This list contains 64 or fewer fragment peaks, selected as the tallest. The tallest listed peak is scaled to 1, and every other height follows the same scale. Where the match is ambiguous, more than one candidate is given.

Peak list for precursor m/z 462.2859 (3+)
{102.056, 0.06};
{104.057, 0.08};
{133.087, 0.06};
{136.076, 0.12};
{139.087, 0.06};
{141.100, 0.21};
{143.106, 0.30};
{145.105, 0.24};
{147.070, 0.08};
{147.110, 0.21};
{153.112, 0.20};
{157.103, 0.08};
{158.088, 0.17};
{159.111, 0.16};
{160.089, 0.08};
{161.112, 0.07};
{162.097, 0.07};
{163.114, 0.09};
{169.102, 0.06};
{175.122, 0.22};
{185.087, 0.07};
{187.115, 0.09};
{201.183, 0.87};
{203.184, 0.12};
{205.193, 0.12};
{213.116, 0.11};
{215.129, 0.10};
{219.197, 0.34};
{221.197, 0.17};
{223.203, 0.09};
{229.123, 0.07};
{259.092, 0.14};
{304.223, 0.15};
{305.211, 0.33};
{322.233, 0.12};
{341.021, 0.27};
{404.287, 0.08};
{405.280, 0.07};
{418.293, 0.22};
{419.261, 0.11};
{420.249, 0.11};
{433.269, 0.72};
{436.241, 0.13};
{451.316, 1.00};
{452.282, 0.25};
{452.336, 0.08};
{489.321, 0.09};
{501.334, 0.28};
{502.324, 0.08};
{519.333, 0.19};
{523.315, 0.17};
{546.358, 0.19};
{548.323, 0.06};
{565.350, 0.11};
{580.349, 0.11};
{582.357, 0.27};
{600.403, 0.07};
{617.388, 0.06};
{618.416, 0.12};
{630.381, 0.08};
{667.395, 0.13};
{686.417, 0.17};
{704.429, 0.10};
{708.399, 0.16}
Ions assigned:
305.211 → whole tag
405.280 → a1
420.249 → y5++
433.269 → b1
451.316 → y1
546.358 → b2
582.357 → y2
617.388 → b3
686.417 → b4-H2O
704.429 → b4
Peptide candidates:
  [+304.2054]-QIASVMK[+304.2054]: secure, 99%
Calculated monoisotopic mass: 1383.8369 Da; Matched intensity: 28%; Source protein: Aspartate aminotransferase, cytoplasmic (GOT1, P17174); Organism: Homo sapiens; Residues the ladder does not order: none

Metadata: The material is from Homo sapiens. Digestion was done with trypsin. The mass spectrometer was TripleTOF 5600.